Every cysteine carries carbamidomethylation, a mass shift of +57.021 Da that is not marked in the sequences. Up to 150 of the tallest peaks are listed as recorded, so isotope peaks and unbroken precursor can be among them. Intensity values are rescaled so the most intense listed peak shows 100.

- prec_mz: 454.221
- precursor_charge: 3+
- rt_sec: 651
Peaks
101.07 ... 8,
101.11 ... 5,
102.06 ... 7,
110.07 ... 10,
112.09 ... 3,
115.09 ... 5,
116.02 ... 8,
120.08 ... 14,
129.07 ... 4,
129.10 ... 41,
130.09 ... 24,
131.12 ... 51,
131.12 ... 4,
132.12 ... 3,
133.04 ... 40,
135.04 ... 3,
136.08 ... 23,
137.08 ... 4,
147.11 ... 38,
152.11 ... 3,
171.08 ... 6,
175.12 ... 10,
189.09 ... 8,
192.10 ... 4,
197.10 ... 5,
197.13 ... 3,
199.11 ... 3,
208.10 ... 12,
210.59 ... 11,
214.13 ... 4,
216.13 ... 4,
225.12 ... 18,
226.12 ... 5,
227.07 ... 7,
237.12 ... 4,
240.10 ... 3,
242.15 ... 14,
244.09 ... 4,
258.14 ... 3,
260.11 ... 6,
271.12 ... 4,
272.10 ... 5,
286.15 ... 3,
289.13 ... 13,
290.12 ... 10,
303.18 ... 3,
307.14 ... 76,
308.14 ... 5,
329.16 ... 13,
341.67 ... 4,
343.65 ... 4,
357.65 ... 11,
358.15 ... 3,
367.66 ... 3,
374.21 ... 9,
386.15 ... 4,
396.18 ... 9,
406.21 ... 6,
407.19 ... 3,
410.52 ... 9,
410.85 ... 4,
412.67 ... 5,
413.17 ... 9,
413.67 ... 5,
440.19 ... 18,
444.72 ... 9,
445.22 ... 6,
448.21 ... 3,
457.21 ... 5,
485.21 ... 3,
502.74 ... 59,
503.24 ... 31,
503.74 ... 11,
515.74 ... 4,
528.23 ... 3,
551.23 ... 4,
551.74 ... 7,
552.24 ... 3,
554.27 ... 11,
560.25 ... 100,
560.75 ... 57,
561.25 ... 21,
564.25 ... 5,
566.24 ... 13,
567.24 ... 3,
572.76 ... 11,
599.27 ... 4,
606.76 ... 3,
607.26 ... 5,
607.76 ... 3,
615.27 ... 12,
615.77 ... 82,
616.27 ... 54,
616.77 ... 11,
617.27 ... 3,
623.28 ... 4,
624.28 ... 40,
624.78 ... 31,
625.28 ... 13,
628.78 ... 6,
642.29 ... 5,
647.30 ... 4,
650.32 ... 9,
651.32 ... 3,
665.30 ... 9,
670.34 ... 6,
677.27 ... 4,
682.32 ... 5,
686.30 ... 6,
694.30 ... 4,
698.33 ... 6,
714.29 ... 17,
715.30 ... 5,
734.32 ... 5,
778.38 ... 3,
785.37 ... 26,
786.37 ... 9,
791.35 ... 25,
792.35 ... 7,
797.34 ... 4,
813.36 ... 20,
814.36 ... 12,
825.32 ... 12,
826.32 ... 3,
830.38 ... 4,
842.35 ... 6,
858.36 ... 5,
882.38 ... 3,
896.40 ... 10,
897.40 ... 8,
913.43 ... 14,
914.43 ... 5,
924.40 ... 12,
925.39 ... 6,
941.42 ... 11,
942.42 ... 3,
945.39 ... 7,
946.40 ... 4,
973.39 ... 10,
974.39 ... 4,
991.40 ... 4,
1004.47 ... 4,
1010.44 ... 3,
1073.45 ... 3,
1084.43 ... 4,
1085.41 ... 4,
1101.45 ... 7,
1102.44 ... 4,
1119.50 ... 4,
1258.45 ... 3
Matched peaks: 101.07 [imm(Q)], 101.11 [imm(K)], 112.09 [imm(R-NH3)], 129.10 [y1-H2O], 130.09 [y1-NH3], 133.04 [imm(C(cam))], 147.11 [y1], 214.13 [GR internal], 225.12 [b2-NH3], 226.12 [PQ internal], 242.15 [b2], 244.09 [QD internal], 260.11 [CV internal], 289.13 [y2-H2O], 290.12 [y2-NH3], 307.14 [y2], 308.14 [y2 isotope], 329.16 [DGR internal], 386.15 [PQC internal], 396.18 [y6++], 406.21 [y3], 448.21 [precursor-H2O+++], 457.21 [QDGR internal], 502.74 [y8++], 503.24 [y8++ isotope], 503.74 [y8++ 2nd isotope], 551.74 [y9-NH3++], 552.24 [y9-NH3++ isotope], 560.25 [y9++], 560.75 [y9++ isotope], 561.25 [y9++ 2nd isotope], 566.24 [y4], 615.27 [y10-H2O++], 615.77 [y10-NH3++], 616.27 [y10-NH3++ isotope], 616.77 [y10-NH3++ 2nd isotope], 617.27 [y10-NH3++ 3rd isotope], 624.28 [y10++], 624.78 [y10++ isotope], 625.28 [y10++ 2nd isotope], 650.32 [b6-NH3], 651.32 [b6-NH3 isotope], 677.27 [y5-NH3], 694.30 [y5], 778.38 [b7-NH3], 791.35 [y6], 792.35 [y6 isotope], 1004.47 [y8], 1119.50 [y9]
Possible peptides:
1. LQDGRPQCVCK - 0.99
Modified residues: only the fixed ones | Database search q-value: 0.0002 | Order not fixed by the main ion series: G4-R5

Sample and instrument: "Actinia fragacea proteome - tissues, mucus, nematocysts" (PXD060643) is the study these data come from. The specimen is from Actinia fragacea. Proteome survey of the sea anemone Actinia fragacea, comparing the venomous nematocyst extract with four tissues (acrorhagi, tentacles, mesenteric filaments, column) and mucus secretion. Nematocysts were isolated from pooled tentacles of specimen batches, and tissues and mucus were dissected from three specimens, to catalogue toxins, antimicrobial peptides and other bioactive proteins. Recorded for this sample: extract: SDT buffer protein extract, trypsin digest. Proteolytic enzyme: trypsin. The mass spectrometer was Q Exactive HF.